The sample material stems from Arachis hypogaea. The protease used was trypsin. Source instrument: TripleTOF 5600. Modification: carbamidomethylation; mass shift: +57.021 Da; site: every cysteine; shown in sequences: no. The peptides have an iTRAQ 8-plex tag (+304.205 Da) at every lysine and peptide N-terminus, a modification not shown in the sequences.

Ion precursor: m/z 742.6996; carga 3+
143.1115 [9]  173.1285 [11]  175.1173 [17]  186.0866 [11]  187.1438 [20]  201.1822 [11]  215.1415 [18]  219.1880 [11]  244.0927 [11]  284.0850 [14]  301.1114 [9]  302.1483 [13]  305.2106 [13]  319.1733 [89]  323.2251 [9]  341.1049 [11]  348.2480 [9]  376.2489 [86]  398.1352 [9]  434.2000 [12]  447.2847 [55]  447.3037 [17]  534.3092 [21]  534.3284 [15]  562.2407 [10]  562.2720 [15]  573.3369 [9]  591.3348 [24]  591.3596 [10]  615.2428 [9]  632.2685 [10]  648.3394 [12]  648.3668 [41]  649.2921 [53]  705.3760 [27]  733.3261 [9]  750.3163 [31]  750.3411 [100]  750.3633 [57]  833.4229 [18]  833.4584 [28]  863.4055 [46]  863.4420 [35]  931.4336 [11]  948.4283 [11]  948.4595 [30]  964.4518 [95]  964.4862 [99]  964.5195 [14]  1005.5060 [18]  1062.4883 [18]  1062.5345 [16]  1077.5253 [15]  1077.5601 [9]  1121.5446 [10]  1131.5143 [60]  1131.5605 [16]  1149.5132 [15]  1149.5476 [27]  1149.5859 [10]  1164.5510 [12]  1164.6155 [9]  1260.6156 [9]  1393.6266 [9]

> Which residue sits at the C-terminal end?
Arginine, R.

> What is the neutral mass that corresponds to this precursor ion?
Using (m/z − 1.00728) × 3, the mass is 2225.077 Da.

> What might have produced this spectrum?
AASGGGQDGGSITITSQDGSR - secure, 99%

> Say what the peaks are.
y1 175.1173
GQ internal 186.0866
IT-CO internal 187.1438
IT internal 215.1415
QD internal 244.0927
y3-NH3 302.1483
y3 319.1733
a1 348.2480
b1 376.2489
y4 434.2000
b2 447.2847
b3 534.3284
b4-H2O 573.3369
b4 591.3348
y6-NH3 632.2685
b5 648.3668
y6 649.2921
b6 705.3760
y7 750.3411
b7 833.4584
y8 863.4055
b8-NH3 931.4336
b8 948.4595
y9 964.4862
b9 1005.5060
y10 1077.5601
a11 1121.5446
b11-H2O 1131.5143
b11 1149.5476
y13-H2O 1260.6156

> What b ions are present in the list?
b1, b2, b3, b4, b5, b6, b7, b8, b9 and b11.